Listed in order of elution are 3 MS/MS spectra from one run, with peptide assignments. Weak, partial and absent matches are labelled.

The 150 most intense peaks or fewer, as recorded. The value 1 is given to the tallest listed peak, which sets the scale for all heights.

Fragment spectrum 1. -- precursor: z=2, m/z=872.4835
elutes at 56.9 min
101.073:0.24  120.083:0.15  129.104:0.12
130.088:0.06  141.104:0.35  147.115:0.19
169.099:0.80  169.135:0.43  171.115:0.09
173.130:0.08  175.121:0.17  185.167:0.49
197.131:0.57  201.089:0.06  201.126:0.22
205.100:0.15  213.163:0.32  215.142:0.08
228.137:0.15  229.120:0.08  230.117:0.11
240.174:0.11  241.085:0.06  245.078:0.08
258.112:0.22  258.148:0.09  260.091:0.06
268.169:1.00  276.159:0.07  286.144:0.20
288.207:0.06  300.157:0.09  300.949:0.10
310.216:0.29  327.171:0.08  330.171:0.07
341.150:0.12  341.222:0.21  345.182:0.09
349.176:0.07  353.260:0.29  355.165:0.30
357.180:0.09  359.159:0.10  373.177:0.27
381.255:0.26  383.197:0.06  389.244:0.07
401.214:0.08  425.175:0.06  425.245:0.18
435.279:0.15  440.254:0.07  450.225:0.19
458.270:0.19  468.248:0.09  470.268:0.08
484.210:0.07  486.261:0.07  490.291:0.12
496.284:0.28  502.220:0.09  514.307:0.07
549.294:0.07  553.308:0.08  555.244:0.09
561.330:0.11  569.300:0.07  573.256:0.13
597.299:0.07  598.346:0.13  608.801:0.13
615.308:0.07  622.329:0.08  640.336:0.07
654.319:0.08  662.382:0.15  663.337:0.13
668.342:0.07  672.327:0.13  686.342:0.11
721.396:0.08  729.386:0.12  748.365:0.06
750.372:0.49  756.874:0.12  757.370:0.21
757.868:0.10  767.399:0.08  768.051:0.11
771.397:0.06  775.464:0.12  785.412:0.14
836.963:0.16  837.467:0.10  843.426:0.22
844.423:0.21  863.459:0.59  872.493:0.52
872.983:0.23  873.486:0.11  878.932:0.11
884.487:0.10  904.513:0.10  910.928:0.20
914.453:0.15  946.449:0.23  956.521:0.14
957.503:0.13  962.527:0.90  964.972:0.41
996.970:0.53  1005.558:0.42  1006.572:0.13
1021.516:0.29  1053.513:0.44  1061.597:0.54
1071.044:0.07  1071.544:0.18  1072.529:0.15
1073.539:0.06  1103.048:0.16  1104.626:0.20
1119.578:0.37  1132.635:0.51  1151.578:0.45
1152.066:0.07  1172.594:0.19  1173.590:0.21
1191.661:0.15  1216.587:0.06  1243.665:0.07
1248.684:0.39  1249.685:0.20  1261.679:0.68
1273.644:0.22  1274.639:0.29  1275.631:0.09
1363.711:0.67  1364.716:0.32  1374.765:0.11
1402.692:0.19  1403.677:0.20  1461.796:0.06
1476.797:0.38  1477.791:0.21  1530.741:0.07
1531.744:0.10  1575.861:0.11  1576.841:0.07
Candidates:
  VPAIDGSVTELTATLEK 75%
Fragment ions: y1 +K (147.115), y2 +E (276.159), y3 +L (389.244), y4 +T (490.291), y5 +A (561.330), y6 +T (662.382), y7 +L (775.464), y8 +E (904.513), y9 +T (1005.558), y10 +V (1104.626), y11 +S (1191.661), y12 +G (1248.684), y13 +D (1363.711), y14 +I (1476.797), b2 +VP (197.131), b3 +A (268.169), b4 +I (381.255), b5 +D (496.284), b6 +G (553.308), b7 +S (640.336), y1-H2O (129.104), y1-NH3 (130.088), y2-H2O (258.148), b7-H2O (622.329), b8-H2O (721.396), a2 (169.135), a3 (240.174), a4 (353.260), internal-DGS (260.091), internal-IDG (286.144), internal-AID (300.157), internal-VTE (330.171), internal-GSVT (345.182), internal-AIDG (357.180), internal-DGSV (359.159), internal-IDGS (373.177), y12 isotope (1249.685), y13 isotope (1364.716), y14 isotope (1477.791)

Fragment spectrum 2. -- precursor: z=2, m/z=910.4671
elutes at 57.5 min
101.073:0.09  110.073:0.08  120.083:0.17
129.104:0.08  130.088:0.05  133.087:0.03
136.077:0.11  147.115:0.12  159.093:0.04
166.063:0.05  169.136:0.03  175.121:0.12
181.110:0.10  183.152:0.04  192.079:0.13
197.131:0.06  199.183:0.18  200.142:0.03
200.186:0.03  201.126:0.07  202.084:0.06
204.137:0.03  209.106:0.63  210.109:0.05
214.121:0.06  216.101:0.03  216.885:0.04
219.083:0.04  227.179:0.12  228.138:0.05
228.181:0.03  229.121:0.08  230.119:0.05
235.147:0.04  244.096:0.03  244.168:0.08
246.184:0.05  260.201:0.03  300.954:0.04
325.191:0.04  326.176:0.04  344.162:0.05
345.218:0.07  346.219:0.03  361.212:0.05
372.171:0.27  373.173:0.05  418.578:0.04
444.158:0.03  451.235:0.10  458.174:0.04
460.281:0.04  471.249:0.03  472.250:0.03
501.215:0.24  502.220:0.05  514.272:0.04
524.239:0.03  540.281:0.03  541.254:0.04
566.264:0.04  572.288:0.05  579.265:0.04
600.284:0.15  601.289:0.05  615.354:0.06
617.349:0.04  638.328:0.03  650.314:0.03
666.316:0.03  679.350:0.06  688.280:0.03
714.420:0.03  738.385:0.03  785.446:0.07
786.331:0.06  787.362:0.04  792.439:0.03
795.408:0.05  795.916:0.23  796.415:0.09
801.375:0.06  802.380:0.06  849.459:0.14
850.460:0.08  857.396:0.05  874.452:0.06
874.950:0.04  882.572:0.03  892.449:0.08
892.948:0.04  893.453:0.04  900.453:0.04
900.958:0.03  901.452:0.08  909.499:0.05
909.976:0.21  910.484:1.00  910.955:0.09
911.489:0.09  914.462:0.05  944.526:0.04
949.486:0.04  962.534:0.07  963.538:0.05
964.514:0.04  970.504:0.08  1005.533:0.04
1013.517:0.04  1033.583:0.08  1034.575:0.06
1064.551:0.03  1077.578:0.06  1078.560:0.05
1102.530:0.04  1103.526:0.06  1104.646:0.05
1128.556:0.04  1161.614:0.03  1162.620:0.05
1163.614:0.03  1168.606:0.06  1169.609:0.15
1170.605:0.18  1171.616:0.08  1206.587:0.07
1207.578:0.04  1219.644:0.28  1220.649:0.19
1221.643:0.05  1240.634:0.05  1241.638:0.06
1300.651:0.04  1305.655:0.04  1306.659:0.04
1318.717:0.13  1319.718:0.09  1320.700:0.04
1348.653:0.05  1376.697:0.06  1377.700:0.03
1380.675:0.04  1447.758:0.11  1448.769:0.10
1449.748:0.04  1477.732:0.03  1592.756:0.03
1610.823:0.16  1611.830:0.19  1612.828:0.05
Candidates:
  AHYEVGEALGILDFER at M+1 99%
Species: Leuconostoc gelidum
Fragment ions: y1 +R (175.121), y3 +FE (451.235), y4 +D (566.264), y5 +L (679.350), y6 +I (792.439), y7 +G (849.459), y8 +L (962.534), y9 +A (1033.583), y10 +E (1162.620), y11 +G (1219.644), y12 +V (1318.717), y13 +E (1447.758), y14 +Y (1610.823), y15^2+ +H (874.452), b2 +AH (209.106), b3 +Y (372.171), b4 +E (501.215), b5 +V (600.284), b8 +GEA (857.396), y8-H2O (944.526), a2 (181.110), a5 (572.288), parent-NH3^2+ (901.452), internal-IL-CO (199.183), internal-EV-CO (201.126), internal-IL (227.179), internal-EV (229.121), imm(H) (110.073), imm(F) (120.083), imm(Y) (136.077), internal-IL-CO isotope (200.186), b2 isotope (210.109), internal-IL isotope (228.181), b3 isotope (373.173), b4 isotope (502.220), b5 isotope (601.289), y7 isotope (850.460), y15^2+ isotope (874.950), y8 isotope (963.538), y10 isotope (1163.614), y11 isotope (1220.649), y11 2nd isotope (1221.643), y12 isotope (1319.718), y13 isotope (1448.769), y14 isotope (1611.830), y14 2nd isotope (1612.828)

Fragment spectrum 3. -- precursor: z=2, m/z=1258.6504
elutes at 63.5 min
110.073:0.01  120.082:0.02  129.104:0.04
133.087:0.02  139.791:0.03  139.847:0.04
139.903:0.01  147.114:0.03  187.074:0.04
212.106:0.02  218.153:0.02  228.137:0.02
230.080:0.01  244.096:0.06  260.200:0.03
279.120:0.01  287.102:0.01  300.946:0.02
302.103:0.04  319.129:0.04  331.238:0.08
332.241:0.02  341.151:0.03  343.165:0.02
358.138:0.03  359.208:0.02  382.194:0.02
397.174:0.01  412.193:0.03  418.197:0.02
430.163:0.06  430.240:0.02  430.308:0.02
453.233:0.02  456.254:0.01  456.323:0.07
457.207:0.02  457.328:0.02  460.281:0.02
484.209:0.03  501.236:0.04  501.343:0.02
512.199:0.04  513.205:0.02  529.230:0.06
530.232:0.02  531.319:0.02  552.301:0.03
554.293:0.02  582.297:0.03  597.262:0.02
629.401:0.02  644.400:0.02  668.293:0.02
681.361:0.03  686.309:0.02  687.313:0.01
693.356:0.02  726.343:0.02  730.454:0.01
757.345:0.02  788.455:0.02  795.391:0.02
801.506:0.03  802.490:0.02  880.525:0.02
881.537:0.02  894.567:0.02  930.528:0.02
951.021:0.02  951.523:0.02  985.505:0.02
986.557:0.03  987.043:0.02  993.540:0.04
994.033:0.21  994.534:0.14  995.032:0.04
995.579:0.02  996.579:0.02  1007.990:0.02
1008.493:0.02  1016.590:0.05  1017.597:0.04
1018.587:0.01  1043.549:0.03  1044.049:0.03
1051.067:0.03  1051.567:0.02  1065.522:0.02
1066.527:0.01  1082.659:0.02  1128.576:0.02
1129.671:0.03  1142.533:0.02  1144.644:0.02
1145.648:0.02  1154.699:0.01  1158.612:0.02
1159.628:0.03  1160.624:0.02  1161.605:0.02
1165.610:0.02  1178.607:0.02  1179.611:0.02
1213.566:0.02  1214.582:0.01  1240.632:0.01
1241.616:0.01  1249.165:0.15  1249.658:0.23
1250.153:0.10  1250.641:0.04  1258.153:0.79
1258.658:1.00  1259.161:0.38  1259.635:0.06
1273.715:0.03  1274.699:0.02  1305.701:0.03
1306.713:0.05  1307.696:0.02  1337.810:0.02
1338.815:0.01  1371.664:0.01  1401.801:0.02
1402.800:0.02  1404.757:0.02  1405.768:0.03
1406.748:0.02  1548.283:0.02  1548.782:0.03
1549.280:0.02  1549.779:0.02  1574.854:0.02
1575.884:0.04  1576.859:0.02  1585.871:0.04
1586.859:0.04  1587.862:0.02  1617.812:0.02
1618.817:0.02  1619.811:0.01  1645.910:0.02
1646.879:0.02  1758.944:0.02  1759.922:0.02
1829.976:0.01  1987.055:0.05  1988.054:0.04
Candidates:
  GEDQVPN(deam)EAGLVFYDHVLAELAK at M+1 60%
  GEDQVPNEAGLVFYDHVLAELAK at M+2 30%
Fragment ions for the leading candidate: y1 +K (147.114), y2 +A (218.153), y3 +L (331.238), y4 +E (460.281), y5 +A (531.319), y6 +L (644.400), y8 +HV (880.525), y9 +D (995.579), y10 +Y (1158.612), y11 +F (1305.701), y12 +V (1404.757), y14 +GL (1574.854), y15 +A (1645.910), y18 +PN(deam)E (1987.055), y18^2+ (994.033), y19^2+ +V (1043.549), b2 +GE (187.074), b3 +D (302.103), b4 +Q (430.163), b5 +V (529.230), y1-H2O (129.104), y18-NH3^2+ (985.505), b5-NH3 (512.199), a5 (501.236), internal-DQV (343.165), imm(H) (110.073), imm(F) (120.082), y3 isotope (332.241), b5-NH3 isotope (513.205), b5 isotope (530.232), y18^2+ isotope (994.534), y18^2+ 2nd isotope (995.032), y9 isotope (996.579), y19^2+ isotope (1044.049), y11 isotope (1306.713), y12 isotope (1405.768), y18 isotope (1988.054)

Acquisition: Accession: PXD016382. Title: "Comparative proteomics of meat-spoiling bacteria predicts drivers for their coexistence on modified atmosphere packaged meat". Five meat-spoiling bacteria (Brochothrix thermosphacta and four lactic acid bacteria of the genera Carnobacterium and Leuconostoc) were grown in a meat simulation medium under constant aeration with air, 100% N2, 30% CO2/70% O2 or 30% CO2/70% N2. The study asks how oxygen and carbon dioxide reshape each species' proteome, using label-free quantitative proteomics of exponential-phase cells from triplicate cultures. Digestion of the proteins employed trypsin. Instrument = Q Exactive HF-X; fragmentation = HCD.